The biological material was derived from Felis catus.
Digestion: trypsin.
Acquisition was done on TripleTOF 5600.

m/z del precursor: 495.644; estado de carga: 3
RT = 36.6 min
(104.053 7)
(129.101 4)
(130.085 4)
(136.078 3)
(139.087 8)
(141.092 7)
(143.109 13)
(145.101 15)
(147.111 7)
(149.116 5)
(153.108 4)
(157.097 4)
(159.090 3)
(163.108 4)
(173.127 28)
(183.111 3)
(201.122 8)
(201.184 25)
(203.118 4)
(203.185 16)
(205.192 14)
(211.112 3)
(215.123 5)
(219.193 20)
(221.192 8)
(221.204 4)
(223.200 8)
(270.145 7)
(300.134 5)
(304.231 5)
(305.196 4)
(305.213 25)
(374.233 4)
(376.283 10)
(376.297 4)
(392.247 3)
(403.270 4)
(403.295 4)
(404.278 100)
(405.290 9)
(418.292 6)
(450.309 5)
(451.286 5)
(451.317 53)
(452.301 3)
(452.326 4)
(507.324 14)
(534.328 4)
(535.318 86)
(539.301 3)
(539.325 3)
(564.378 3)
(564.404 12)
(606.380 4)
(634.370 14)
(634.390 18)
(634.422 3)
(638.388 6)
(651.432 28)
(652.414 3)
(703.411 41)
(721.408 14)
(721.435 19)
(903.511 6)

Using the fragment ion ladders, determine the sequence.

Precursor m/z 495.644 at 3+ works out to 1483.910 Da neutral mass.

In the y series, reading runs from the C-terminus and begins at water plus a proton (19.018):
y1 451.317: +432.299 = K(+304.21)
y2 564.404: +113.087 = L/I
y3 651.432: +87.028 = S
Last y ion to MH+: 833.49 = unidentified residues

The b ladder begins at 1.007 (a proton) and is read from the N-terminus:
b1 404.278: +403.271 = V with the terminal +304.21
b2 535.318: +131.040 = M
b3 634.390: +99.072 = V

b 634.390 plus y 651.432 differs from the neutral mass plus two protons by 200.10 = a gap (could be L/I + S, or T + V, in either order)

So far the sequence reads [+304.2054]-VMV{200.10}SLK[+304.2054], with masses in place of the unread parts. L stands for leucine or isoleucine, which have the same mass.

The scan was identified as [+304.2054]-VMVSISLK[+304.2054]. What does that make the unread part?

SI weighs 200.116, for the gap of 200.10.
Calculated mass 1483.926 Da; observed 1483.910 Da.

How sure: 99%
Matched peaks: immonium M 104.053, internal SI-CO 173.127, internal SI-H2O 183.111, internal SI 201.122, whole tag 305.213, a_1 376.283, b_1 404.278, y_1 451.317, a_2 507.324, b_2 535.318, y_2 564.404, b_3 634.390, y_3 651.432, b_4-H2O 703.411, b_6-H2O 903.511